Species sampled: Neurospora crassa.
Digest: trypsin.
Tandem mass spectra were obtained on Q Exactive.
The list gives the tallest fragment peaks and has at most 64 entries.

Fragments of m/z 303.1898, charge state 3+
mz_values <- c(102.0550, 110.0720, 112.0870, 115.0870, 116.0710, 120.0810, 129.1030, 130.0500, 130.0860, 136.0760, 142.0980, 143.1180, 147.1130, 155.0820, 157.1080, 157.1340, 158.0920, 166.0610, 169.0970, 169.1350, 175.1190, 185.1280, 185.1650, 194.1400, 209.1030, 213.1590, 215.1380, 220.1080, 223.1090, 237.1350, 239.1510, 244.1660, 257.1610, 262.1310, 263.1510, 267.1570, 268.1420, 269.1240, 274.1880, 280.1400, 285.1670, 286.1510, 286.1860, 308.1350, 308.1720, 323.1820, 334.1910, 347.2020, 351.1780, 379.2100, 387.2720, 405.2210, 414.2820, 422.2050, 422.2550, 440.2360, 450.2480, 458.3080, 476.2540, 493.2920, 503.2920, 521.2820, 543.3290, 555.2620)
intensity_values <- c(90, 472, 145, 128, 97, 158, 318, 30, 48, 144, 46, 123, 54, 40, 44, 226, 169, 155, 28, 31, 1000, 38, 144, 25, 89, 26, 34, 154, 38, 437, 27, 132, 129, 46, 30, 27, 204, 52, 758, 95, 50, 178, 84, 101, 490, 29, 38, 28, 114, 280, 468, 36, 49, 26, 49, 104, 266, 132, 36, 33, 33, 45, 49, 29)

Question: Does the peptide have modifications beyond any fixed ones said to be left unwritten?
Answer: No, none.

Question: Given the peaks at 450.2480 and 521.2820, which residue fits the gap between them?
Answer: It works out to 71.0340, which fits alanine (A) (residue mass 71.0371).

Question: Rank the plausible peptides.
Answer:
  VHAAAALVR (prob. 0.90)

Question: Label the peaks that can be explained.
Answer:
* 175.12 = y1
* 274.19 = y2
* 387.27 = y3
* 194.14 = y3(2+)
* 458.31 = y4
* 237.14 = b2
* 308.17 = b3
* 379.21 = b4
* 450.25 = b5
* 521.28 = b6
* 157.11 = y1-18
* 158.09 = y1-17
* 257.16 = y2-17
* 422.26 = a5
* 493.29 = a6
* 157.13 = AL-28 internal
* 185.13 = AL internal
* 185.17 = LV-28 internal
* 209.10 = HA internal
* 213.16 = LV internal
* 280.14 = HAA internal
* 351.18 = HAAA internal
* 110.07 = imm. H
* 112.09 = imm. R-17